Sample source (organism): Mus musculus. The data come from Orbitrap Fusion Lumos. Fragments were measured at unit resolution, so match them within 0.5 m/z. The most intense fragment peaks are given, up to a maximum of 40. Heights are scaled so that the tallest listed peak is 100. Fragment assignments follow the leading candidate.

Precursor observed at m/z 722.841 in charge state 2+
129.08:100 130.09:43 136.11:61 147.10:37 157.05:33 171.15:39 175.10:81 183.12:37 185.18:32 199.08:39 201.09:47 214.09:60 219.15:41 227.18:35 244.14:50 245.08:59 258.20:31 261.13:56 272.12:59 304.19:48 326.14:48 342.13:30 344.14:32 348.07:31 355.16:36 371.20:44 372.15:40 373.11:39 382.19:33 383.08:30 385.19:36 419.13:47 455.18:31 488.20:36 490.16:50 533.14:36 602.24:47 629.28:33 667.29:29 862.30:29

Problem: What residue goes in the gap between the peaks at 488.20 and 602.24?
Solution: That is a gap of 114.04, so it matches asparagine (N) (residue mass 114.04).

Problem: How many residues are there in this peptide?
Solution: Residues: 12.

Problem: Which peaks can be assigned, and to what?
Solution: 147.10: y1 | 261.13: y2 | 488.20: y4 | 602.24: y5 | 862.30: y7 | 667.29: y11 2+ | 326.14: b3 | 455.18: b4 | 129.08: y1-H2O | 371.20: y3-H2O | 183.12: a2

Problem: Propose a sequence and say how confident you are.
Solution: (-h2o)-EVDEQM(ox)LNVQNK
Assignment confidence: high, 99%
Other contenders: nothing close